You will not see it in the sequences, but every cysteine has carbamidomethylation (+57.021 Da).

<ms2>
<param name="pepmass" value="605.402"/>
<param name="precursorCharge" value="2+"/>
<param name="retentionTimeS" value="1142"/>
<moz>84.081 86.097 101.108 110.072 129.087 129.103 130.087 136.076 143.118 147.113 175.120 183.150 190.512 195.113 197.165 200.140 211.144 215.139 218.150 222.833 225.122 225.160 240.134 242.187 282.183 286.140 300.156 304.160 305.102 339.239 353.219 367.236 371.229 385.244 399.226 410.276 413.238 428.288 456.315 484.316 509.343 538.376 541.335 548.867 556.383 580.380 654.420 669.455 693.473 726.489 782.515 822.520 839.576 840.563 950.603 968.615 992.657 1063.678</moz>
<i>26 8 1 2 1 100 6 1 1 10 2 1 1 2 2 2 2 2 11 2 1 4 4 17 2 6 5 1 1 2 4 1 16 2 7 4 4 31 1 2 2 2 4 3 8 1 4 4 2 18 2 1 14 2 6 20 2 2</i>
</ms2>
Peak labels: 84.081 = imm. K-NH3, 86.097 = imm. L/I, 101.108 = imm. K, 129.103 = y1-H2O, 130.087 = y1-NH3, 147.113 = y1, 183.150 = internal-PI-CO, 200.140 = y2-H2O, 211.144 = internal-PI, 218.150 = y2, 225.160 = b2-NH3, 242.187 = b2, 282.183 = internal-PIA, 300.156 = internal-ELG, 339.239 = internal-IKP, 353.219 = b3-H2O, 371.229 = b3, 410.276 = y4-H2O, 413.238 = internal-ELGI, 428.288 = y4, 484.316 = b4, 541.335 = b5, 556.383 = y5, 654.420 = b6, 726.489 = y7, 782.515 = b7, 839.576 = y8, 950.603 = y9-H2O, 968.615 = y9, 992.657 = b9
ID: LKELGIKPIAK [almost certain]
PTMs: none; Chemical formula: C57H104N14O14; Theoretical neutral mass: 1208.7856 Da; Share of listed intensity explained: 85%; Bond coverage: 8 of 10; Protein match: acetyl-CoA C-acetyltransferase (SMACR_05789, A0A8S8ZIR3); Organism: Sordaria macrospora; Precursor neutral mass: 1208.789 Da; Order taken from the database: L1-K2, P8-I9

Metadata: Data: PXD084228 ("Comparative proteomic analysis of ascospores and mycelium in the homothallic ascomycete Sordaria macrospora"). The sample analysed here came from Sordaria macrospora. The sample: genotype: wild type; medium: SWG medium. Peptides were produced with trypsin as the protease. Spectra were recorded on Q Exactive HF using HCD fragmentation.